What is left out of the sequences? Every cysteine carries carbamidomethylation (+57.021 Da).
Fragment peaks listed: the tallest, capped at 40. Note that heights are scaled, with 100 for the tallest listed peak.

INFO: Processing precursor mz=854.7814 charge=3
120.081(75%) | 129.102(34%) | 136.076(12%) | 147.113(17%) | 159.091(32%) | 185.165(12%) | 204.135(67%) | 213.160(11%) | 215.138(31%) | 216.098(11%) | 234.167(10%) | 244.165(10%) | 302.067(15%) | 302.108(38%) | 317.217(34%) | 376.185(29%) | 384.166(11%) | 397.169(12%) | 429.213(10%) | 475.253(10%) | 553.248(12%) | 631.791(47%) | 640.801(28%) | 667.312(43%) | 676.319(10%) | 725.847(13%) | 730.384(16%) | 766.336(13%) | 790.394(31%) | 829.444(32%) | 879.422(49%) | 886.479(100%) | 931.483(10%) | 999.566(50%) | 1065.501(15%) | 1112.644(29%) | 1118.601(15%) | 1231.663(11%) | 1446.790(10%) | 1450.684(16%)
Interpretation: DIDHGEVLWNTAVIIGNNGNIIGK (99%)
Modified residues: none | Matched intensity: 64% | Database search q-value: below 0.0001 | Protein match: Beta-ureidopropionase (PYD3, Q8H183) | Position in protein: 186-209 | Order not shown by the fragments: D1-V7, N10-T11, N17-I21
Peak annotations:
129.102 y1-H2O
147.113 y1
159.091 immonium W
185.165 VL-CO internal
204.135 y2
213.160 VL internal
216.098 NT internal
317.217 y3
631.791 b11-H2O^2+
640.801 b11^2+
667.312 b12-H2O^2+
676.319 b12^2+
725.847 b13^2+
766.336 b7
829.444 y8
879.422 b8
886.479 y9
999.566 y10
1065.501 b9
1112.644 y11
1450.684 b13

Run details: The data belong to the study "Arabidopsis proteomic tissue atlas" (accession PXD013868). organism=Arabidopsis thaliana. Atlas of the proteome and phosphoproteome of 30 tissues of Arabidopsis thaliana Col-0, with protein complex profiling by size-exclusion chromatography in leaf, flower and root, and a seed protein chase experiment with cycloheximide or MG132 over 8 to 24 h. Each sample was deeply fractionated offline, so runs are fractions of samples. Experimental condition: strain: Columbia-0; genotype: wild type. Enzymatic digestion was performed using trypsin. The instrument was Q Exactive HF, and the fragmentation method was HCD.